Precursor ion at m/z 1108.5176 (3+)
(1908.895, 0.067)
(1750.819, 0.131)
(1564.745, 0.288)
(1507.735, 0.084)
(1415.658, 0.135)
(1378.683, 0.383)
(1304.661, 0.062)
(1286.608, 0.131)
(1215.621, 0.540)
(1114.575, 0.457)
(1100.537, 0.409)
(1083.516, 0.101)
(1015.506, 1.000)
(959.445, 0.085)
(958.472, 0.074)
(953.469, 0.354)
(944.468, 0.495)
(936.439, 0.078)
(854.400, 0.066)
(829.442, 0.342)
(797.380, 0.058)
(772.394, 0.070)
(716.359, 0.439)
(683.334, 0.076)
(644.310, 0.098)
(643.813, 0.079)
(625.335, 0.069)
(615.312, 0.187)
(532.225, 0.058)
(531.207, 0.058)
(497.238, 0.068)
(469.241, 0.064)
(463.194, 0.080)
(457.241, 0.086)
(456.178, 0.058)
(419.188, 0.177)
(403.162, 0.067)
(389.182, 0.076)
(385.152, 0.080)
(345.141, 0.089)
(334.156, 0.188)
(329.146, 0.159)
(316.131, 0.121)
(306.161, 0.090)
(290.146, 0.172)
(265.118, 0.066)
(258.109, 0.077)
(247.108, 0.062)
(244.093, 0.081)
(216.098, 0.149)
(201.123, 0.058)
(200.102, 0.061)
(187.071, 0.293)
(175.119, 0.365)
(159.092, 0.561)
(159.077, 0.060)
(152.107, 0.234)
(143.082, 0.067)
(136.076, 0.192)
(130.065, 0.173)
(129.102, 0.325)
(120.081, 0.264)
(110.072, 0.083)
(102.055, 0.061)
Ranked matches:
1) AAGEKPENGVFWESAGEGEYTVADITK[+68.0262]EDR [very strong]
PTMs: crotonylation on K27; Molecular formula: C145H215N37O53; Monoisotopic mass: 3322.5266 Da; Mass error: +1.3 ppm; Matched intensity: 87%; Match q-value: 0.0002; Source protein: Chaperone protein HtpG (htpG, P0A6Z5); Residues: 143-172; Observed mass: 3322.531 Da; Order taken from the database: P6-E7, S14-A15, G16-E17
Fragment assignments:
(1908.895, 0.067) <y17>
(1750.819, 0.131) <y15>
(1564.745, 0.288) <y13>
(1507.735, 0.084) <y12>
(1415.658, 0.135) <b13>
(1378.683, 0.383) <y11>
(1304.661, 0.062) <unassigned>
(1286.608, 0.131) <b12>
(1215.621, 0.540) <y10>
(1114.575, 0.457) <y9>
(1100.537, 0.409) <b11>
(1083.516, 0.101) <b11-17>
(1015.506, 1.000) <y8>
(959.445, 0.085) <unassigned>
(958.472, 0.074) <unassigned>
(953.469, 0.354) <b10>
(944.468, 0.495) <y7>
(936.439, 0.078) <b10-17>
(854.400, 0.066) <b9>
(829.442, 0.342) <y6>
(797.380, 0.058) <b8>
(772.394, 0.070) <unassigned>
(716.359, 0.439) <y5>
(683.334, 0.076) <b7>
(644.310, 0.098) <b12(2+)+i>
(643.813, 0.079) <b12(2+)>
(625.335, 0.069) <unassigned>
(615.312, 0.187) <y4>
(532.225, 0.058) <unassigned>
(531.207, 0.058) <unassigned>
(497.238, 0.068) <internal PENGV>
(469.241, 0.064) <internal KPEN>
(463.194, 0.080) <unassigned>
(457.241, 0.086) <b5>
(456.178, 0.058) <unassigned>
(419.188, 0.177) <y3>
(403.162, 0.067) <internal WES>
(389.182, 0.076) <unassigned>
(385.152, 0.080) <internal WES-18>
(345.141, 0.089) <internal ESAG>
(334.156, 0.188) <internal FW>
(329.146, 0.159) <b4>
(316.131, 0.121) <internal WE>
(306.161, 0.090) <internal FW-28>
(290.146, 0.172) <y2>
(265.118, 0.066) <internal YT>
(258.109, 0.077) <internal AGE>
(247.108, 0.062) <internal YT-18>
(244.093, 0.081) <internal EN>
(216.098, 0.149) <internal SAG>
(201.123, 0.058) <internal TV>
(200.102, 0.061) <b3>
(187.071, 0.293) <internal GE>
(175.119, 0.365) <y1>
(159.092, 0.561) <imm W>
(159.077, 0.060) <internal SA>
(152.107, 0.234) <unassigned>
(143.082, 0.067) <b2>
(136.076, 0.192) <imm Y>
(130.065, 0.173) <unassigned>
(129.102, 0.325) <unassigned>
(120.081, 0.264) <imm F>
(110.072, 0.083) <unassigned>
(102.055, 0.061) <imm E>

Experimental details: Organism of origin: Escherichia coli. Protein digestion was performed with trypsin. The mass spectrometer used was Q Exactive, with HCD as the fragmentation method.